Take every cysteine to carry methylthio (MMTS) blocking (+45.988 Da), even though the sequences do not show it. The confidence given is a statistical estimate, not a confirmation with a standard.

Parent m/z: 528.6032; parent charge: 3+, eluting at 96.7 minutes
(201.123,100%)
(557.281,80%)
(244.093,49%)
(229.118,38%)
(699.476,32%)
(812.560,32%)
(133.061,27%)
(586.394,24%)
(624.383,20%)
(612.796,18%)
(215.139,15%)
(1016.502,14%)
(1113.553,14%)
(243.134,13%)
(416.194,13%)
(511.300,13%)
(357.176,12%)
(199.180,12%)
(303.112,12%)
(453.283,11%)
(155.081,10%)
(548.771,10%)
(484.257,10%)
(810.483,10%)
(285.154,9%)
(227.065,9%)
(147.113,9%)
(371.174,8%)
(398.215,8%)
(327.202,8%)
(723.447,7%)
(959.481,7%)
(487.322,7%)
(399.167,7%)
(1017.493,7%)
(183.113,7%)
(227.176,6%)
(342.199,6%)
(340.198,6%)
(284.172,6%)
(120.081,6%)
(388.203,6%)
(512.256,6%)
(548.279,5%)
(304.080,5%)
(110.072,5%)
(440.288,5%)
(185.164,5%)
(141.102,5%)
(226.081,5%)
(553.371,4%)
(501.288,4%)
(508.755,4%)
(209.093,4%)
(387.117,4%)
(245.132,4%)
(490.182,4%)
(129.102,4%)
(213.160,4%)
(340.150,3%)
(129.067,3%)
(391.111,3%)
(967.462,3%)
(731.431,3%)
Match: DLLEPGCSVLLNHK, probability 0.99
Chemical formula: C68H114N18O21S2 | Calculated monoisotopic mass: 1582.7847 Da | Error: +1.9 ppm | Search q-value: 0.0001 | Precursor neutral mass: 1582.788 Da
Ion assignments: y1 (147.113), y2 (284.172), y3 (398.215), y4 (511.300), y5 (624.383), y6 (723.447), y7 (810.483), y8 (959.481), y9 (1016.502), y9²⁺ (508.755), y10 (1113.553), y10²⁺ (557.281), b2 (229.118), b3 (342.199), y1-H2O (129.102), y10-H2O²⁺ (548.279), y10-NH3²⁺ (548.771), y11-H2O²⁺ (612.796), a2 (201.123), int PG (155.081), int VL-CO (185.164), int LL-CO (199.180), int VL (213.160), int LE-CO (215.139), int LL (227.176), int LE (243.134), int PGC (304.080), int PGCS (391.111), int VLLN (440.288), int PGCSV (490.182), Imm-H (110.072)
Probably mixed in: DQLIVNLLK (2+), giving b2 (244.093), b3 (357.176), y4 (487.322), y5 (586.394), y6 (699.476), y7 (812.560)

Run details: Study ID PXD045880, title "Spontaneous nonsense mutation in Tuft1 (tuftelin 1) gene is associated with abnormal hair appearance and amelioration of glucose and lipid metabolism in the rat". This sample is of Rattus norvegicus origin. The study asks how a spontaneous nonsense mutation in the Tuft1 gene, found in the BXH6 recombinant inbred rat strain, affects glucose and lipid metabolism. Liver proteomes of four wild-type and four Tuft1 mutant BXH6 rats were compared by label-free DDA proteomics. Conditions of this sample: strain: BXH6 recombinant inbred; material: liver; genotype: Tuft1 nonsense mutant. Digestion protease: trypsin. Spectra were acquired by HCD fragmentation; the instrument was Orbitrap Exploris 480.